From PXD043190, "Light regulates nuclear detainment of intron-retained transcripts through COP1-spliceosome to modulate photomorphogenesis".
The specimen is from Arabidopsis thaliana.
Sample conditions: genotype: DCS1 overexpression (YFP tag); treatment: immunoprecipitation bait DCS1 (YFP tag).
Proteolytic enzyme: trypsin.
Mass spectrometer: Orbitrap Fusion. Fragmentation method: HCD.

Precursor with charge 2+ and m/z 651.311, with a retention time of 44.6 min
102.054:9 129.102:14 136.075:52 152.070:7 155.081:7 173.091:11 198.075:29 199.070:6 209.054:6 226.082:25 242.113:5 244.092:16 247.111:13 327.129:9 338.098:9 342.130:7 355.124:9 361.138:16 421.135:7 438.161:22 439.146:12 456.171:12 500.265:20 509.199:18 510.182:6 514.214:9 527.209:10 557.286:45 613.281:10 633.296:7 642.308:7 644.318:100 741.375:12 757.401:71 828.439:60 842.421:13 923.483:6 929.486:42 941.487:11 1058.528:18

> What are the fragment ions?
102.054	a1
155.081	GP internal
173.091	TA internal
226.082	b2-H2O
242.113	SGP internal
244.092	b2
247.111	y2
355.124	b3-H2O
456.171	b4-H2O
500.265	y4
527.209	b5-H2O
557.286	y5
642.308	parent-H2O^2
644.318	y6
757.401	y7
828.439	y8
929.486	y9
1058.528	y10

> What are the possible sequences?
ENETALSGPRPM
Confidence: 99%

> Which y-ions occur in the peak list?
y2, y4, y5, y6, y7, y8, y9 and y10.